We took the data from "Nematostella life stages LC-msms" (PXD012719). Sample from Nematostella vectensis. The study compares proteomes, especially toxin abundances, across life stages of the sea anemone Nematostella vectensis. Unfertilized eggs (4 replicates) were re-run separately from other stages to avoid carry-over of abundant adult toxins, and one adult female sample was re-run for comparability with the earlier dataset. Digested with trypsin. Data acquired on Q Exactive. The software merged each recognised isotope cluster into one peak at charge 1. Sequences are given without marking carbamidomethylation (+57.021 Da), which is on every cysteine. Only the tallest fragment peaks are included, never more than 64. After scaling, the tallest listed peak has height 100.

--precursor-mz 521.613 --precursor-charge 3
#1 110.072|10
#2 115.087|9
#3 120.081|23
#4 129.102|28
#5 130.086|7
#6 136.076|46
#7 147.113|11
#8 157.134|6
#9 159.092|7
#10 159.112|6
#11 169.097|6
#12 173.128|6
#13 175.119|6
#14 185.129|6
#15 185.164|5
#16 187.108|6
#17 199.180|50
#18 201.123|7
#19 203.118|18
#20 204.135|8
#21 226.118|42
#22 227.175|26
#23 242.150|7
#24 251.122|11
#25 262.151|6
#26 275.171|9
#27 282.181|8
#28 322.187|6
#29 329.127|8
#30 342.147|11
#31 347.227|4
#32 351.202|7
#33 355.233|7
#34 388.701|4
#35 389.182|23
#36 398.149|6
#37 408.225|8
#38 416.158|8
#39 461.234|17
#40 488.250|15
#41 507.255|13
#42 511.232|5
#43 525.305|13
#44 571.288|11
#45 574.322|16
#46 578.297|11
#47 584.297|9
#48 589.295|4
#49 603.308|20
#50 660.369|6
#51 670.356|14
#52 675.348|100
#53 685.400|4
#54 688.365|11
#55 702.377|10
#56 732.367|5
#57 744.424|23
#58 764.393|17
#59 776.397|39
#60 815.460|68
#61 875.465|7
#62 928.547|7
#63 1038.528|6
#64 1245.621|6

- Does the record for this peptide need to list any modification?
  Nope.

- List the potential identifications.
  VSLPQYVTPACSIK - 99%

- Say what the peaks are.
  y1-H2O (129.102); y1-NH3 (130.086); immonium Y (136.076); y1 (147.113); a2 (159.112); b2-H2O (169.097); b2 (187.108); b3-H2O (282.181); internal PAC (329.127); y3 (347.227); y7++ (388.701); internal PQY (389.182); internal PACS (416.158); internal PQYV (488.250); y4 (507.255); b5 (525.305); y5 (578.297); internal PQYVT (589.295); a6 (660.369); b6-H2O (670.356); y6 (675.348); b6 (688.365); y7 (776.397); y8 (875.465); y9 (1038.528); y11-H2O (1245.621)

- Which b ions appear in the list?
  b2, b5 and b6.

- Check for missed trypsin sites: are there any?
  Missed cleavages: none.

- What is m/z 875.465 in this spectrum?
  At m/z 875.465 the ion is y8, which denotes the last 8 residues (VTPACSIK), charge 1+.

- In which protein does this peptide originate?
  Angiotensin-converting enzyme (NEMVEDRAFT_v1g240958, A7RVF2), residues 31 to 44.